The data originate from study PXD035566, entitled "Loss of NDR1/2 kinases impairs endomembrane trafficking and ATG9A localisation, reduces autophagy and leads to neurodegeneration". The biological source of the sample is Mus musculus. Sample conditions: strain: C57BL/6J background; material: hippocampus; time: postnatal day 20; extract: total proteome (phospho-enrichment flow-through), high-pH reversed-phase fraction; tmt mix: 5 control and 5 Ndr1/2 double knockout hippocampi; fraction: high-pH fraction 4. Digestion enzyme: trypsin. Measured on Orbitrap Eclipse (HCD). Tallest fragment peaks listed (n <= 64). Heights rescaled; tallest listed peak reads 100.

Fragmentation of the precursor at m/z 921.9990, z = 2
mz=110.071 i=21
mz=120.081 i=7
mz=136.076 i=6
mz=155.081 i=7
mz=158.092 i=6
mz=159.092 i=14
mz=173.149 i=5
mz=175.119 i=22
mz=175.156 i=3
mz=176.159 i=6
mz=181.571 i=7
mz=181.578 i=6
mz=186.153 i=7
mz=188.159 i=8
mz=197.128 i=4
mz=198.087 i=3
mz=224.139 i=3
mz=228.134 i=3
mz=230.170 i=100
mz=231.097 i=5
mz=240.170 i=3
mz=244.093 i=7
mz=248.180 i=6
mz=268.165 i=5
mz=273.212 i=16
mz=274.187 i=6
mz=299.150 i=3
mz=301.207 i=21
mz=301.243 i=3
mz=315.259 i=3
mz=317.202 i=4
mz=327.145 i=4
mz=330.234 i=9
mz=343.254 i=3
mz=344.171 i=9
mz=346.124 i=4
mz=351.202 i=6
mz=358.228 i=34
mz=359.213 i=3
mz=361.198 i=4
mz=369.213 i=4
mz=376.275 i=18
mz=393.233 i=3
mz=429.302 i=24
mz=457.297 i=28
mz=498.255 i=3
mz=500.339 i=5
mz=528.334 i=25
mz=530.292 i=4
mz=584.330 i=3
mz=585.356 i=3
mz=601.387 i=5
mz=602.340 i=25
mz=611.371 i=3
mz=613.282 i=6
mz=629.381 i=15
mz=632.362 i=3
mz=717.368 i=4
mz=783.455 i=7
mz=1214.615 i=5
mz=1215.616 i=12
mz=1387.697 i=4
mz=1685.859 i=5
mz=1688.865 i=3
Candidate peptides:
1. (tmt)-AGVATPGLTEDQLWR [confident, 99%]
Modified residues: a TMT 6/10/11-plex tag on the N-terminus | Chemical formula: C79[13C]4H132N21[15N]O25 | Monoisotopic mass: 1841.9839 Da | Error: -0.2 ppm | Bonds covered: 10 of 14 | Taxon: Mus musculus | Measured neutral mass: 1841.983 Da | Order taken from the database: P6-G7, L8-E10, Q12-L13
Identified fragments: 230.170 cleaved tag | 358.228 b2 | 457.297 b3 | 528.334 b4 | 602.340 y4 | 429.302 a3 | 175.119 y1 | 301.207 b1 | 273.212 a1 | 629.381 b5 | 159.092 W immonium | 344.171 y2-NH3 | 330.234 a2 | 155.081 internal PG | 244.093 internal DQ | 783.455 b7 | 158.092 y1-NH3 | 613.282 internal PGLTED | 601.387 a5 | 268.165 internal PGL | 231.097 internal TE | 500.339 a4 | 1214.615 y10 | 361.198 y2 | 346.124 internal TED | 717.368 y5 | 369.213 internal VATP | 584.330 y4-H2O | 498.255 internal PGLTE | 611.371 b5-H2O | 228.134 internal GVA